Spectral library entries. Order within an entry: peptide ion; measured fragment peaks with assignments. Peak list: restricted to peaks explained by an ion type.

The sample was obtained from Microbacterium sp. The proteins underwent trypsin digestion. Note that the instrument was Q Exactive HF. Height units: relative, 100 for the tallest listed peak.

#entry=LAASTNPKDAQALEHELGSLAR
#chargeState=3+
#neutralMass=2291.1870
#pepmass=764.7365
(158.09,6) = y1-NH3
(175.12,53) = y1
(185.13,100) = b2
(246.16,5) = y2
(256.17,24) = b3
(426.23,5) = b5-H2O
(503.30,27) = y5
(540.28,15) = b6-H2O
(611.31,7) = internal-PKDAQA
(616.38,49) = y6
(745.42,46) = y7
(882.48,48) = y8
(993.51,7) = y9-H2O
(1011.52,35) = y9
(1124.61,18) = y10
(1168.59,6) = b12
(1195.64,16) = y11
(1410.71,9) = b14
(1509.77,7) = y14
END
Match confidence: near certain

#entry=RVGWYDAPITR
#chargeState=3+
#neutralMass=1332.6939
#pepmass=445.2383
(112.09,6) = Imm-R-NH3
(120.08,6) = b2-NH3++
(136.08,100) = Imm-Y
(157.11,5) = y1-H2O
(158.09,5) = y1-NH3
(159.09,7) = Imm-W
(175.12,51) = y1
(228.18,4) = a2
(243.66,5) = y4++
(259.14,14) = y2-NH3
(276.17,24) = y2
(279.10,7) = internal-YD
(313.20,8) = b3
(389.25,41) = y3
(469.28,5) = y4-NH3
(471.28,18) = a4
(486.30,76) = y4
(499.28,28) = b4
(557.34,19) = y5
(662.34,5) = b5
(672.36,17) = y6
(777.37,60) = b6
END
Match confidence: near certain

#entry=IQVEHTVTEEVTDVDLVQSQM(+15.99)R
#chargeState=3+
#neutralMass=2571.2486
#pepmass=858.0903
(183.11,8) = internal-TV-H2O
(187.11,16) = internal-DV-CO
(201.12,21) = internal-TV
(215.10,15) = internal-DV
(217.08,39) = internal-TD
(225.12,7) = b2-NH3
(228.13,5) = internal-QV
(229.12,15) = internal-VE
(231.10,14) = internal-TE
(242.15,44) = b2
(258.15,6) = y2-CH4SO
(259.09,7) = internal-EE
(298.14,6) = internal-VTD-H2O
(316.15,20) = internal-VTD
(322.15,14) = y2
(328.19,7) = internal-VDL
(330.13,16) = internal-DVD
(341.22,6) = b3
(360.14,20) = internal-TEE
(386.21,6) = y3-CH4SO
(431.18,36) = internal-TDVD
(445.19,6) = internal-EVTD
(450.21,23) = y3
(459.21,5) = internal-VTEE
(467.23,5) = internal-VEHT
(473.25,45) = y4-CH4SO
(537.24,66) = y4
(601.31,56) = y5-CH4SO
(607.32,8) = b5
(647.30,7) = y5-H2O
(665.30,100) = y5
(700.37,52) = y6-CH4SO
(708.37,20) = b6
(764.37,62) = y6
(789.42,8) = b7-H2O
(807.44,33) = b7
(813.46,22) = y7-CH4SO
(877.45,30) = y7
(890.48,8) = b8-H2O
(908.48,21) = b8
(928.48,54) = y8-CH4SO
(975.47,5) = y8-NH3
(992.48,68) = y8
(1019.52,6) = b9-H2O
(1027.55,14) = y9-CH4SO
(1037.53,31) = b9
(1091.55,17) = y9
(1142.58,20) = y10-CH4SO
(1166.57,90) = b10
(1206.58,17) = y10
(1243.63,17) = y11-CH4SO
(1265.63,33) = b11
(1307.63,19) = y11
(1308.63,22) = y11 isotope
(1481.70,13) = b13
(1695.80,6) = b15
END
Match confidence: near certain

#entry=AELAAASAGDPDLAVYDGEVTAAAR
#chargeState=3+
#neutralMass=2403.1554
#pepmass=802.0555
(171.11,10) = internal-AV
(173.09,9) = a2
(175.12,38) = y1
(201.09,26) = b2
(213.09,31) = internal-DP
(216.10,10) = internal-SAG
(246.16,11) = y2
(314.17,44) = b3
(317.19,9) = y3
(326.17,10) = internal-PDL
(385.21,11) = b4
(388.23,14) = y4
(397.21,14) = internal-PDLA
(456.25,12) = b5
(489.28,40) = y5
(527.28,11) = b6
(588.35,13) = y6
(596.30,10) = b7-H2O
(667.34,9) = b8-H2O
(774.41,85) = y8
(1052.49,100) = y10
(1069.47,10) = b12
(1151.56,34) = y11
END
Match confidence: very likely